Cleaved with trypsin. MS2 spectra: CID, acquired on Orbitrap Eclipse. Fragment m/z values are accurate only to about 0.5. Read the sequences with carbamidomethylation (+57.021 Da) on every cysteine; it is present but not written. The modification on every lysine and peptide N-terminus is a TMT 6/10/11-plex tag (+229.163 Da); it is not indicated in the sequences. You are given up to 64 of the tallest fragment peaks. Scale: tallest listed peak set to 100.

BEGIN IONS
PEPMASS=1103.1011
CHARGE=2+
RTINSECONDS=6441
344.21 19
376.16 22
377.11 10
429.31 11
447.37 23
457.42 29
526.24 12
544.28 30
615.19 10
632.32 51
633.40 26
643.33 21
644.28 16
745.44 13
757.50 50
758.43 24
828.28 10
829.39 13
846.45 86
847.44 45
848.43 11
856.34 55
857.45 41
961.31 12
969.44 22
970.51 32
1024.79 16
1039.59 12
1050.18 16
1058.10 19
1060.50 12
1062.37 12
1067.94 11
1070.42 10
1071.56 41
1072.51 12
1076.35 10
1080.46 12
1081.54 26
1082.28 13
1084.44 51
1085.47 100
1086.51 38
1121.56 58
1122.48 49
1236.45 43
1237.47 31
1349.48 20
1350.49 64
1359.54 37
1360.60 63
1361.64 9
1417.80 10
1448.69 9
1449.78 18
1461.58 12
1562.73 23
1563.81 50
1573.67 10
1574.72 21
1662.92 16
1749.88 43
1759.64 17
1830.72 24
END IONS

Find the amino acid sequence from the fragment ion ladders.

At charge 2+, a precursor m/z of 1103.1011 gives a neutral mass of 2204.188 Da.

y ions: C-terminus first, starting mass water plus a proton (19.018):
y1 376.16: +357.14 = K(+229.16)
y2 447.37: +71.21 = A
y4 632.32: +184.95 = a gap, perhaps A + N, or G + Q
y5 745.44: +113.12 = L/I
y6 846.45: +101.01 = T
y7 961.31: +114.86 = D
y8 1121.56: +160.25 = C(+57.02)
y9 1236.45: +114.89 = D
y10 1349.48: +113.03 = L/I
y11 1448.69: +99.21 = V
y12 1562.73: +114.04 = N
Last y -> MH+ (whole peptide): 642.46 = a stretch of undetermined residues

With a proton (1.007) as the starting point, the b ladder from the N-terminus reads:
b1 344.21: +343.20 = N with the terminal +229.16
b2 457.42: +113.21 = L/I
b3 544.28: +86.86 = S
b4 643.33: +99.05 = V
b5 757.50: +114.17 = N
b6 856.34: +98.84 = V
b7 969.44: +113.10 = L/I
b8 1084.44: +115.00 = D
b10 1359.54: +275.10 = a gap, perhaps C(+57.02) + D, or F + Q, or M(+15.99) + Q
b12 1573.67: +214.13 = a gap, perhaps D + V, or L/I + T

Putting the steps together: NLSVNVLDCDTL<184.95>AK. This is not a full sequence. Mass does not tell L from I, so L stands for either.

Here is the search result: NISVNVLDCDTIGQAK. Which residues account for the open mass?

184.95: GQ, 185.080 by calculation
The peptide's calculated mass is 2204.188 Da.

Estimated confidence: high, 99%
Fragment ions: y6 = 846.45 | y8 = 1121.56 | b6 = 856.34 | y4 = 632.32 | b8 = 1084.44 | b5 = 757.50 | y8+i = 1122.48 | y6+i = 847.44 | y9 = 1236.45 | b10 = 1359.54 | y9+i = 1237.47 | b3 = 544.28 | b2 = 457.42 | y4+i = 633.40 | b5+i = 758.43 | y2 = 447.37 | y12 = 1562.73 | b7 = 969.44 | y1 = 376.16 | b4 = 643.33 | y10 = 1349.48 | b1 = 344.21 | y6-NH3 = 829.39 | y5 = 745.44 | y7 = 961.31 | b3-H2O = 526.24 | a2 or y2-H2O = 429.31 | b12 = 1573.67 | a4 or y4-NH3 = 615.19 | y11 = 1448.69